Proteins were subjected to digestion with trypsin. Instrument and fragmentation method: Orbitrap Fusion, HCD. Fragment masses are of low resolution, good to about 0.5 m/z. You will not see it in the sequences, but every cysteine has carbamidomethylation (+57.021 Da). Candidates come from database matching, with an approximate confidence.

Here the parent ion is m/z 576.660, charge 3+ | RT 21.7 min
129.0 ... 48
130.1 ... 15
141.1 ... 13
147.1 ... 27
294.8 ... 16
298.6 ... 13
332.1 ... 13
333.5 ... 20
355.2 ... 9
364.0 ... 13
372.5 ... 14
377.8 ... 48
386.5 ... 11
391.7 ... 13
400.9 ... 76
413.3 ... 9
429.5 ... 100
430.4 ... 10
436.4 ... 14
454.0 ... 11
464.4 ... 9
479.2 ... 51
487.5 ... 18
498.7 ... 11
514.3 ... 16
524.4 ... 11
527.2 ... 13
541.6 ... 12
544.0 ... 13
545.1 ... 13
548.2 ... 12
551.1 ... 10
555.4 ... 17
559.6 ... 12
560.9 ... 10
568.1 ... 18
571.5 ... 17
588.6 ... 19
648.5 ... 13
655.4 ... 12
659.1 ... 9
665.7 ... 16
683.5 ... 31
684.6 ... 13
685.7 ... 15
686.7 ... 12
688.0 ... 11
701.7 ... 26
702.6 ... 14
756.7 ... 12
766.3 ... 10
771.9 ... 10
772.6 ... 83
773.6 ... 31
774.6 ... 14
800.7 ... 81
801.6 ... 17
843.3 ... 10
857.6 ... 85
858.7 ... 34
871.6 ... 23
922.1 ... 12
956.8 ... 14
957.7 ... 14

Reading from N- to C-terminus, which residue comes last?
K, that is, lysine.

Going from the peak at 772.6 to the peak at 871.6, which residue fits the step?
The gap amounts to 99.0; the matching residue is valine (V) at residue mass 99.1.

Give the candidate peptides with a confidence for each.
KAQAAGSSAVGPDTVIKK [near certain]

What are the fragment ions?
429.5 y8(2+)
857.6 y8
772.6 b9
800.7 y7 or y17(2+)
400.9 y7(2+)
479.2 y9(2+)
377.8 b9-H2O(2+)
858.7 y8 M+1
773.6 b9 M+1
683.5 b8-H2O
871.6 b10
588.6 y5
487.5 y4
665.7 y14(2+)
436.4 b10(2+)
956.8 y9
684.6 b8-H2O M+1

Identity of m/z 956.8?
Ion y9 is the peak at m/z 956.8: the last 9 residues (VGPDTVIKK), charge 1+.

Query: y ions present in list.
y4, y5, y7, y8, y9 and y14.

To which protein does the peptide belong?
Formate dehydrogenase alpha subunit (Tat pathway signal) (fdh3A, A0A1P8QL43), residues 56 to 73; number of other genes with the same peptide: 1.

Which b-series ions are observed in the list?
b9 and b10.